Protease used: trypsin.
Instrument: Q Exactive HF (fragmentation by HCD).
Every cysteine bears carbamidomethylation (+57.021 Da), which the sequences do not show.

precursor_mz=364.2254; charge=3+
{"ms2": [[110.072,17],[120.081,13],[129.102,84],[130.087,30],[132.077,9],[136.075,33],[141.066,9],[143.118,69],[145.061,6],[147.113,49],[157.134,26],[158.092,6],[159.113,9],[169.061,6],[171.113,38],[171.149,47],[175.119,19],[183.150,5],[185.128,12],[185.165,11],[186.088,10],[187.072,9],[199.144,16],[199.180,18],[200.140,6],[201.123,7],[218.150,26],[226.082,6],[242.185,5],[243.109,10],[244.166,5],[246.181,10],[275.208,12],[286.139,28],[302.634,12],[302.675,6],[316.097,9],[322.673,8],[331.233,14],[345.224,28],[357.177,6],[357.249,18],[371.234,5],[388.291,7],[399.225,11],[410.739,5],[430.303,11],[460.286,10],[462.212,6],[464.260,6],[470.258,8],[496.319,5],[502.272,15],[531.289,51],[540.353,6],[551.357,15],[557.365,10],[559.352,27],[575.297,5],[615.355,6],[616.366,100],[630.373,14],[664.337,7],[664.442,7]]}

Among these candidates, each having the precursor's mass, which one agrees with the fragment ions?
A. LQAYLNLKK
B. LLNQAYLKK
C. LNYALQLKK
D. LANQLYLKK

Best fit: D
Matched ions (b and y): 3 for A, 4 for B, 3 for C and 6 for D.

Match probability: 0.99
Fragment assignments: 129.102 -> y(1)-H2O; 130.087 -> y(1)-NH3; 136.075 -> imm Y; 147.113 -> y(1); 157.134 -> a(2); 185.128 -> b(2); 275.208 -> y(2); 388.291 -> y(3); 551.357 -> y(4); 664.442 -> y(5)